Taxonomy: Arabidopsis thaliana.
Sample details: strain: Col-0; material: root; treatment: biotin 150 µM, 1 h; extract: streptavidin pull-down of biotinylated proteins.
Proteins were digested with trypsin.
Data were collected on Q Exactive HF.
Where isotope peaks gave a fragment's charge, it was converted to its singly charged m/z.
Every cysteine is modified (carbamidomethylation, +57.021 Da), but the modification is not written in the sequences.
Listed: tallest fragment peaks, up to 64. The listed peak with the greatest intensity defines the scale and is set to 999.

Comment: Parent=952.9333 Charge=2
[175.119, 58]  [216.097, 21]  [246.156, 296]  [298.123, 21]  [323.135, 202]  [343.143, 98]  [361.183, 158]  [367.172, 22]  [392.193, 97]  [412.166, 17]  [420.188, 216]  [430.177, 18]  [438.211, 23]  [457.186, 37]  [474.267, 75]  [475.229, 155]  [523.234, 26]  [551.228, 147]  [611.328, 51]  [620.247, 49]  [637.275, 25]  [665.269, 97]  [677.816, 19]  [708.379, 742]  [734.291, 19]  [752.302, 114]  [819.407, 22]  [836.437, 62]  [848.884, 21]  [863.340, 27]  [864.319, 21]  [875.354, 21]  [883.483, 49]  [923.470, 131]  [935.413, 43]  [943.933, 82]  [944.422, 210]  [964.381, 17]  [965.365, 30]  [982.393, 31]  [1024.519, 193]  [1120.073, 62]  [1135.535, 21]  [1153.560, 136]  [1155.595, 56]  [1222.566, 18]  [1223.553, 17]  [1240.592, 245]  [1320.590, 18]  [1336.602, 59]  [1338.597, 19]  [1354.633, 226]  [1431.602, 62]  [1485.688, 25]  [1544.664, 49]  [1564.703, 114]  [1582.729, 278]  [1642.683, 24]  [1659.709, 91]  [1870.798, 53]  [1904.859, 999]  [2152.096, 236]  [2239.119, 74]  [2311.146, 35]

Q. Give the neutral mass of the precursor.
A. 1903.852 Da, found by subtracting 1.00728 from the m/z and multiplying the difference by 2.

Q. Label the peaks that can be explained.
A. 175.119 is y1, 216.097 is SQ internal, 246.156 is y2, 323.135 is b3, 343.143 is NPM internal, 361.183 is y3, 392.193 is a4, 420.188 is b4, 430.177 is PMNS internal, 457.186 is NPMN internal, 474.267 is y4, 523.234 is a5, 551.228 is b5, 611.328 is y5, 637.275 is a6, 665.269 is b6, 677.816 is y12++, 708.379 is y6, 734.291 is b7-H2O, 752.302 is b7, 819.407 is y7-NH3, 836.437 is y7, 848.884 is y15++, 863.340 is b8-H2O, 864.319 is b8-NH3, 923.470 is y8, 943.933 is parent-H2O++, 944.422 is parent-NH3++, 964.381 is b9-H2O, 965.365 is b9-NH3, 982.393 is b9, 1024.519 is y9, 1153.560 is y10, 1240.592 is y11, 1354.633 is y12, 1431.602 is b13, 1485.688 is y13, 1582.729 is y14, 1642.683 is b15-NH3, 1659.709 is b15, 1904.859 is parent

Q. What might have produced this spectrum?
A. (pyro)-QPNPMNSETSQPHLDAR
Chance of being right: 99%

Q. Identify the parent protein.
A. Transcriptional corepressor LEUNIG_HOMOLOG (LUH, O48847), residues 146 to 162 (not unique: other genes encoding it, 3).